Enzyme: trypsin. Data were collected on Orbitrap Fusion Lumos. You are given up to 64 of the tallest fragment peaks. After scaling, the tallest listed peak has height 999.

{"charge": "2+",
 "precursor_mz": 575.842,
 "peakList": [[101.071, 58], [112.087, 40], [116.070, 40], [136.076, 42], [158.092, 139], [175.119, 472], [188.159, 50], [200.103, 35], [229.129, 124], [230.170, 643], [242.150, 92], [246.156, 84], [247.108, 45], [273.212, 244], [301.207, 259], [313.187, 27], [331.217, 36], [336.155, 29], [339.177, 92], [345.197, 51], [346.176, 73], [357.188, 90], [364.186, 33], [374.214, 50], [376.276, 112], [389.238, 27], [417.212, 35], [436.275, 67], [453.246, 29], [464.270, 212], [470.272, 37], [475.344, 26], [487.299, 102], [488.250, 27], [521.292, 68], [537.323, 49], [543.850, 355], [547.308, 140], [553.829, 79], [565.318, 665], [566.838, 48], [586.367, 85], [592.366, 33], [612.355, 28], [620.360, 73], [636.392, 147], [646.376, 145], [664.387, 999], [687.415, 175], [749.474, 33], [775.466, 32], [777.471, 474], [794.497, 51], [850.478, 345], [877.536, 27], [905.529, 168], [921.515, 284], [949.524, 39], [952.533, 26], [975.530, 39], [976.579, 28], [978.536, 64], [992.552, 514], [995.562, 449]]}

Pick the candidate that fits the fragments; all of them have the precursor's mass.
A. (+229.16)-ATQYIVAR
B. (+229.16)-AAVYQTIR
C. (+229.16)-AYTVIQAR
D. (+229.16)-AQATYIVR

(C)
b and y ions matched to peaks: 6 for A, 4 for B, 13 for C and 4 for D.

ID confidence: confident
Fragment annotation: 664.39 b_4, 565.32 b_3, 230.17 whole tag, 777.47 b_5, 175.12 y_1, 850.48 y_7, 301.21 b_1, 273.21 a_1, 464.27 b_2, 687.42 y_6, 905.53 b_6, 636.39 a_4, 646.38 b_4-H2O, 547.31 b_3-H2O, 158.09 y_1-NH3, 229.13 y_2-NH3, 487.30 y_4, 242.15 IQ internal, 357.19 y_3-NH3, 586.37 y_5, 246.16 y_2, 346.18 YTV-H2O internal, 436.28 a_2, 101.07 Q immonium, 374.21 y_3, 537.32 a_3, 566.84 p-H2O²⁺, 136.08 Y immonium, 112.09 R-NH3 immonium, 470.27 y_4-NH3, 200.10 QA internal, 364.19 YTV internal, 749.47 a_5, 877.54 a_6, 313.19 IQA internal